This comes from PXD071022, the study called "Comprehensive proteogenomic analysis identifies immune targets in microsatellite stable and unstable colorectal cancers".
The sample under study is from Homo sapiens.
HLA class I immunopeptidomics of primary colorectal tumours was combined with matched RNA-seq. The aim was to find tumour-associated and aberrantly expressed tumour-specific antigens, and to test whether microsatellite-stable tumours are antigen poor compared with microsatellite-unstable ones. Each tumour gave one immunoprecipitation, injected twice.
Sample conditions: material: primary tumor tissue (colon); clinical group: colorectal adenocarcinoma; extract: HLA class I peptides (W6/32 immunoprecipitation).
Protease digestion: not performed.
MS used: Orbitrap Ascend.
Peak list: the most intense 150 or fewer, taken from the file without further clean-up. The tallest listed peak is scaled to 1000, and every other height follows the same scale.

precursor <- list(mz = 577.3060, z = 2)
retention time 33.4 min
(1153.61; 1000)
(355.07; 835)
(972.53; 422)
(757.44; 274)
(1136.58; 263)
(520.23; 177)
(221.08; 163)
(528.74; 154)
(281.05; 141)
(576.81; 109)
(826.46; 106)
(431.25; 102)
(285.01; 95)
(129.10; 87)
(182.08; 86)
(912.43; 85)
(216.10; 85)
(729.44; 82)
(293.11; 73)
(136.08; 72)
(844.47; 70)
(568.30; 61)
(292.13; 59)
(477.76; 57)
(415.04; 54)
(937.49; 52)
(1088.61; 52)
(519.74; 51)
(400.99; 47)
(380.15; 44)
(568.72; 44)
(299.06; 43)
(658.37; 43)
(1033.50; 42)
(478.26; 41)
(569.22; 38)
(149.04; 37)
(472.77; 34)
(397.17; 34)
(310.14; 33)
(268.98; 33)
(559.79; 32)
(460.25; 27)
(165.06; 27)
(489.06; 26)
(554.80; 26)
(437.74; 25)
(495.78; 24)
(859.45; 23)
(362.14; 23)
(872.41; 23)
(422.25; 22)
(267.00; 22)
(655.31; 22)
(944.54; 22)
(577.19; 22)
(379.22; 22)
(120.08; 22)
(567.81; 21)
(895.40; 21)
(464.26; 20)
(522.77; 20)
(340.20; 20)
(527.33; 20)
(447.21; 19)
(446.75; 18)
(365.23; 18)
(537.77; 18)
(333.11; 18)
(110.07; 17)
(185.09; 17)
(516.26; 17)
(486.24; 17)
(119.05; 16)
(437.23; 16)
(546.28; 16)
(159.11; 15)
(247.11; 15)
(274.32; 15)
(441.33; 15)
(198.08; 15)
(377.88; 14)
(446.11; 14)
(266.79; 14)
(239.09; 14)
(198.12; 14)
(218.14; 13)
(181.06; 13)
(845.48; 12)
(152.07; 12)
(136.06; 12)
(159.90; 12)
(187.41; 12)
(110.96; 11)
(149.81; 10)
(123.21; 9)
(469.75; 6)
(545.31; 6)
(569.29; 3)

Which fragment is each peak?
y1 +Y	182.08
y2 +Q	310.14
y3 +S	397.17
y7	912.43
b4	527.33
b5 +M	658.37
b6 +V	757.44
b6²⁺	379.22
b7 +S	844.47
b8 +Q	972.53
y2-H2O	292.13
y2-NH3	293.11
y3-NH3	380.15
y7-NH3	895.40
b7-H2O	826.46
b8-H2O²⁺	477.76
b8-NH3²⁺	478.26
a6	729.44
a8	944.54
parent-H2O²⁺	568.30
parent	1153.61
internal REMV	516.26
immonium Y	136.08
b7+i	845.48

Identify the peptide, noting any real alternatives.
1. IKREMVSQY: 0.99

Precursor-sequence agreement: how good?
Computed m/z 577.3053, giving +1.1 ppm error.

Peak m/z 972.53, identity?
The ion b8 accounts for m/z 972.53: the first 8 residues (IKREMVSQ), charge 1+.

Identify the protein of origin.
Protein diaphanous homolog 1 (DIAPH1, O60610), residues 120 to 128.

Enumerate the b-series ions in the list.
b4, b5, b6, b7 and b8.